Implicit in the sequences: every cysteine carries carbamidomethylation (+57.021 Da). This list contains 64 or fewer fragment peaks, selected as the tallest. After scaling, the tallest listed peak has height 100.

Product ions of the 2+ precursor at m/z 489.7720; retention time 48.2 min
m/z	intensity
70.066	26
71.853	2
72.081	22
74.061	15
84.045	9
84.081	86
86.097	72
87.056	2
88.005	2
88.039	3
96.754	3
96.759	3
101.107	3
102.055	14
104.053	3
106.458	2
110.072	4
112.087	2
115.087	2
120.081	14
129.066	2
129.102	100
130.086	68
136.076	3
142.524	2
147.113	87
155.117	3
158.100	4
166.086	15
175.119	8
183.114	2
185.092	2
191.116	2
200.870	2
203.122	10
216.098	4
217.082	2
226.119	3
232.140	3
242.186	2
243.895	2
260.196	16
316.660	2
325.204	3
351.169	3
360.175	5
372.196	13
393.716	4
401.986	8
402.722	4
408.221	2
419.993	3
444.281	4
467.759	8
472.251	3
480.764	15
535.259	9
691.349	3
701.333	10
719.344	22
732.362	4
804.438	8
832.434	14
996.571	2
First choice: TNRYPSLK - 0.99
Elemental formula: C43H71N13O13 | Intensity explained: 76% | Cleavages seen: 6 of 7 | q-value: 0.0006 | Protein match: 60S ribosomal protein L29 (TRIADDRAFT_38495, B3SC81) | Observed mass: 977.529 Da
Peak assignments:
mz,ion
129.10,y1-18
147.11,y1
84.08,imm. K-17
86.10,imm. L/I
130.09,y1-17
70.07,imm. P
719.34,b6
260.20,y2
74.06,a1
480.76,precursor-18^2
832.43,b7
372.20,b3
701.33,b6-18
535.26,b4
804.44,a7
360.18,b6^2
216.10,b2
444.28,y4
101.11,imm. K
136.08,imm. Y
691.35,a6
351.17,b6-18^2
87.06,imm. N
316.66,b5^2
112.09,imm. R-17
185.09,internal-PS
242.19,y2-18

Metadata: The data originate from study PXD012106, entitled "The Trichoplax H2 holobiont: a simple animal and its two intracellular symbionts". Taxonomy: Trichoplax sp. H2. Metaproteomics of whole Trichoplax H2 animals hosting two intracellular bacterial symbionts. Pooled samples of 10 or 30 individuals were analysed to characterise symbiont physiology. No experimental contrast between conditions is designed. The sample: material: whole animals. Digest: trypsin. MS/MS on Q Exactive, fragmentation by HCD.